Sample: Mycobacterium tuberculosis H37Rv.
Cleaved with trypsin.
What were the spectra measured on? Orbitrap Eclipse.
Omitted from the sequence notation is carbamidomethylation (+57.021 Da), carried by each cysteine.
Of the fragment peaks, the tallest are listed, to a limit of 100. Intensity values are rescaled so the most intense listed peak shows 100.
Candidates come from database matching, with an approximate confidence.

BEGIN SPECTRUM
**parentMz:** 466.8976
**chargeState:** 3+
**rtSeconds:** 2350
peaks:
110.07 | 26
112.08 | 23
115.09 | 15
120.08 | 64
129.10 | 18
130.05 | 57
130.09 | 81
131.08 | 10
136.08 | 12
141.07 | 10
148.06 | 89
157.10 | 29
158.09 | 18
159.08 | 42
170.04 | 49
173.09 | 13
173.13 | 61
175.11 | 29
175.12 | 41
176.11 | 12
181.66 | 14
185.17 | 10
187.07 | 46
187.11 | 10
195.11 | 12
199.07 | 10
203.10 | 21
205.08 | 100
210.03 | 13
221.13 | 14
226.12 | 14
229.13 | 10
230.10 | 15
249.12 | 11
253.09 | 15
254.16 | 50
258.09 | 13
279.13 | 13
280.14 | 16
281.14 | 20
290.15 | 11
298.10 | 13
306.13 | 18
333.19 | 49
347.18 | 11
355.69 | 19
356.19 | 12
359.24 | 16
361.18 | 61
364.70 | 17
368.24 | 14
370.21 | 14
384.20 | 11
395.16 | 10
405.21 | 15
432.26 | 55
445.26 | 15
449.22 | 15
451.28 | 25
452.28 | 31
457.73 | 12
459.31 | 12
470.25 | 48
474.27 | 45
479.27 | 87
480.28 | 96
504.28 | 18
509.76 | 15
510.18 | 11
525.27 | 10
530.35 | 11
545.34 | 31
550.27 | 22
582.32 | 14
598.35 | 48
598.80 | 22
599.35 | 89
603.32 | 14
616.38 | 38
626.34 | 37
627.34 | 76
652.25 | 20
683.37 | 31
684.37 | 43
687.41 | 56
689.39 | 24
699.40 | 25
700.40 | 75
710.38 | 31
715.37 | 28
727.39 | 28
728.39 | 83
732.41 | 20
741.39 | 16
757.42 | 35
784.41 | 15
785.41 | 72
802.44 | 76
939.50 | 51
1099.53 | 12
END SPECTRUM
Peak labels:
175.12	y1 +R
333.19	y3 +SA
432.26	y4 +V
545.34	y5 +L
616.38	y6 +A
687.41	y7 +A
802.44	y8 +D
939.50	y9 +H
470.25	y9++
1099.53	y10 +C
550.27	y10++
598.80	y11++ +P
203.10	b2 +TT
158.09	y1-NH3
229.13	y2-NH3
599.35	y6-NH3
785.41	y8-NH3
175.11	a2
510.18	internal-PCHD
652.25	internal-PCHDAA
110.07	immonium H
Plausible peptides: {"TTPCHDAALVSAR": "99%"}
Modifications: only the fixed ones
Elemental formula: C57H95N19O20S
Theoretical neutral mass: 1397.6721 Da
Precursor mass error: -0.8 ppm
Matched intensity: 26%
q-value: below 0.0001
Protein match: Cation-transporting P-type ATPase B (ctpB, P9WPT9)
Species: Mycobacterium tuberculosis
Residues the ladder does not order: S11-A12
Further peaks fit a co-eluting peptide: RPPQFTGE [z=2] - y1 148.06, y2 205.08, b2 254.16, y3 306.13, b4 479.27, b5 626.34, b6 727.39, b7 784.41